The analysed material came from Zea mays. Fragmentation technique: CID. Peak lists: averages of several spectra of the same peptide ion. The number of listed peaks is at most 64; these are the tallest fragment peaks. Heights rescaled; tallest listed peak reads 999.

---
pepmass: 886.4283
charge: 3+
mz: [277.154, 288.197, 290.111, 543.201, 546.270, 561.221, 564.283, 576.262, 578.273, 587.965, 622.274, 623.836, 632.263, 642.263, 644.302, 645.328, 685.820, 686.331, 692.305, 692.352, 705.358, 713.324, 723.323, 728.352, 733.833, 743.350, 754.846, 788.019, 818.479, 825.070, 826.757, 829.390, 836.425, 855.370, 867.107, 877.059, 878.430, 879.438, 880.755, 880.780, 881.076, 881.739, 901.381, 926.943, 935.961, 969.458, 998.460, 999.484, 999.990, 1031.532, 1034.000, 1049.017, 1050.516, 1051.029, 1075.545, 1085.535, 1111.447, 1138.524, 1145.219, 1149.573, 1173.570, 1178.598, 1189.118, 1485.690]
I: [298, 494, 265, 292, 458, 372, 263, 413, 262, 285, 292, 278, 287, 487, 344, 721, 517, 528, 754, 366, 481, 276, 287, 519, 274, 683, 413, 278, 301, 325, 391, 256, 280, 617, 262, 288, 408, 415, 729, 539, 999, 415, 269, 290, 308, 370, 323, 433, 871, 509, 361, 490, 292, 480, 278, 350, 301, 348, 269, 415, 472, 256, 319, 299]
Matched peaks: 288.20 -> y2 | 692.31 -> y6 | 855.37 -> y7 | 685.82 -> y12++ | 926.94 -> y17++ | 546.27 -> b4 | 645.33 -> b5 | 1173.57 -> b10 | 1485.69 -> b13 | 733.83 -> y13-H2O++ | 998.46 -> y18-NH3++ | 686.33 -> y12++ isotope
Sequence: PWVYVC[Carbamidomethyl]GPTINPTGFLYSDSDIR
Confidence in the match: probable
Modified residues: carbamidomethylation on C6; Explained intensity: 22%; Bonds covered: 9 of 22; Protein match: Methionine S-methyltransferase (MMT1, Q8W519); Location: 835-857; Residues the ladder does not order: P1-Y4, G7-I10, P12-T13, G14-L16, S18-D21, I22-R23